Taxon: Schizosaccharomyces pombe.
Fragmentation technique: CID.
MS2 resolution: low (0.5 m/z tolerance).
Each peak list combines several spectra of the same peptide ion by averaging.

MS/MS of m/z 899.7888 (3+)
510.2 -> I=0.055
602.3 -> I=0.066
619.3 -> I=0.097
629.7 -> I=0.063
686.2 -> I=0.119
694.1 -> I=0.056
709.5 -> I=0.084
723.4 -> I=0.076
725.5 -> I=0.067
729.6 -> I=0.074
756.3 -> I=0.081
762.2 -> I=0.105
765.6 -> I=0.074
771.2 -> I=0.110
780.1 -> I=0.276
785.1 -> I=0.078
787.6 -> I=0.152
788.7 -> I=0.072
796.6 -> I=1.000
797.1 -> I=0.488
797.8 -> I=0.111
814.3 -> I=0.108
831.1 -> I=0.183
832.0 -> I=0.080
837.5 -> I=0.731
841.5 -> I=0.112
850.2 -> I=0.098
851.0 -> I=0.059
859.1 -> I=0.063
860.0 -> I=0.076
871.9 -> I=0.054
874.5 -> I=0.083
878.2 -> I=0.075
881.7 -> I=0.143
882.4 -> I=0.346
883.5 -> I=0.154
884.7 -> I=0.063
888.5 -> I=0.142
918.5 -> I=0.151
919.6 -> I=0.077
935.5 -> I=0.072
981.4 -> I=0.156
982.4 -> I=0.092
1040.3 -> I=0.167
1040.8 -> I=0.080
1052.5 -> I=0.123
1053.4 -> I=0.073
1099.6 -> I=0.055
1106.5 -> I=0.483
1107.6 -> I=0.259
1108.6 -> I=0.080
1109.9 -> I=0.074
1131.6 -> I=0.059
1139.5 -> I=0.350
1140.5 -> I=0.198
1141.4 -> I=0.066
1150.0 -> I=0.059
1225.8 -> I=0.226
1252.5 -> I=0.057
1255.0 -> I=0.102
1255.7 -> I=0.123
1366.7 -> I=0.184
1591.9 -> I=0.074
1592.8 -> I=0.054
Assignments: 510.2: y4; 882.4: y7 +NEE; 981.4: y8 +V; 1052.5: y9 +A; 1139.5: y10 +S; 1252.5: y11 +L; 1366.7: y12 +N; 1591.9: y14 +PQ; 796.6: y14(2+); 1040.3: y19(2+); 1255.0: y23(2+); 619.3: b6; 1106.5: b11; 723.4: b14(2+) +PQN; 780.1: b15(2+) +L; 859.1: b17(2+) +SA; 1225.8: b23(2+); 787.6: y14-H2O(2+); 1099.6: y20-H2O(2+); 883.5: y7 13C; 982.4: y8 13C; 1053.4: y9 13C; 1107.6: b11 13C; 1140.5: y10 13C; 1592.8: y14 13C
Leading candidate: STPPVHPPPPVPQNLSAVNEEFDTK
Confidence in the match: confident
Share of listed intensity explained: 52%; Bond coverage: 11 of 24; Source protein: Vesicle-associated membrane protein-associated protein scs2 (scs2, O60119); Residues: 268-292; Order taken from the database: S1-T2, P3-H6, P7-V11, P12-Q13, N19-E21, F22-D23, T24-K25